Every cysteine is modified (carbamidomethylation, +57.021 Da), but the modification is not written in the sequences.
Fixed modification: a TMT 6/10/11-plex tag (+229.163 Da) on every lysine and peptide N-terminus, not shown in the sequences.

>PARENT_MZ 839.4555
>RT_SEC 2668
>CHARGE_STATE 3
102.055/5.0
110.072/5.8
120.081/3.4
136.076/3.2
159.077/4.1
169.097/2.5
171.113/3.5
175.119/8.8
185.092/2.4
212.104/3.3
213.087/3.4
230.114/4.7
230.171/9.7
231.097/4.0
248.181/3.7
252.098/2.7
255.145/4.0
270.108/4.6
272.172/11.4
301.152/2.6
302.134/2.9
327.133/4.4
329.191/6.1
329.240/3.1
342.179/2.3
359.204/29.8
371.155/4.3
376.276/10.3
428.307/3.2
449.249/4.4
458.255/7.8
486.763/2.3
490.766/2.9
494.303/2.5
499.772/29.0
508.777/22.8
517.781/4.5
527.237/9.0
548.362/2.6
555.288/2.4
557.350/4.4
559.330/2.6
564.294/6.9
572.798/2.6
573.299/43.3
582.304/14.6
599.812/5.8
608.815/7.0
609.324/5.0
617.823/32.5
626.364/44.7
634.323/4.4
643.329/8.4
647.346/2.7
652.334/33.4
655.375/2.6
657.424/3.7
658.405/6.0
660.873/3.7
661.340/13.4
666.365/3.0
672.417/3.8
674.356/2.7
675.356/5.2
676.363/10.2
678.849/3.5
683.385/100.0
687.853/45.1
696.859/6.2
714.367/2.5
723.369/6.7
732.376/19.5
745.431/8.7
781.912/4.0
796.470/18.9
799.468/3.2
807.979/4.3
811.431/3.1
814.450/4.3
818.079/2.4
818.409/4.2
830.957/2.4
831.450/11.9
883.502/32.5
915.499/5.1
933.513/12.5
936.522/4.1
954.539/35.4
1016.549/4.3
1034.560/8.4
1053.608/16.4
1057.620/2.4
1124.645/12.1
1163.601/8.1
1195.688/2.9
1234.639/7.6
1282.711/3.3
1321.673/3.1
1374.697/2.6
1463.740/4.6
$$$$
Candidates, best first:
1) VVETSSTTEASAAVASLGPAVSPR [99%]
Modified residues: only the fixed ones; Formula: C104[13C]4H183N28[15N]O39; Explained intensity: 49%; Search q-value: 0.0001; Protein match: Armadillo repeat containing, X-linked 2 (Armcx2, A0A8I5ZLU9); Protein positions: 161-184; Taxon: Rattus norvegicus; Measured neutral mass: 2515.345 Da
Ion assignments: Imm-E 102.055, AS internal 159.077, PA internal 169.097, AV internal 171.113, y1+ 175.119, SP internal 185.092, ASA-H2O internal 212.104, ET-H2O internal 213.087, ASA internal 230.114, tag ion 230.171, ET internal 231.097, y2-NH3+ 255.145, y2+ 272.172, ASAA internal 301.152, TEA internal 302.134, b1+ 329.240, y3-NH3+ 342.179, y3+ 359.204, b2+ 428.307, b3+ 557.350, y6+ 626.364, b4+ 658.405, y7+ 683.385, b5+ 745.431, y8+ 796.470, b6-H2O+ 814.450, y9+ 883.502, b7-H2O+ 915.499, b7+ 933.513, y10-H2O+ 936.522, y10+ 954.539, b8-H2O+ 1016.549, b8+ 1034.560, y11+ 1053.608, y12+ 1124.645, b9+ 1163.601, y13+ 1195.688, b10+ 1234.639, y14+ 1282.711, b11+ 1321.673, b12-H2O+ 1374.697, b13+ 1463.740

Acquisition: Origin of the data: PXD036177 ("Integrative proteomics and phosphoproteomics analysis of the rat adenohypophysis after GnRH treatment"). Sample species: Rattus norvegicus. Recorded for this sample: material: adenohypophysis; multiplexed conditions: negative control and GnRH (gonadorelin) treated. The protease here was trypsin. Setup: Q Exactive HF, HCD.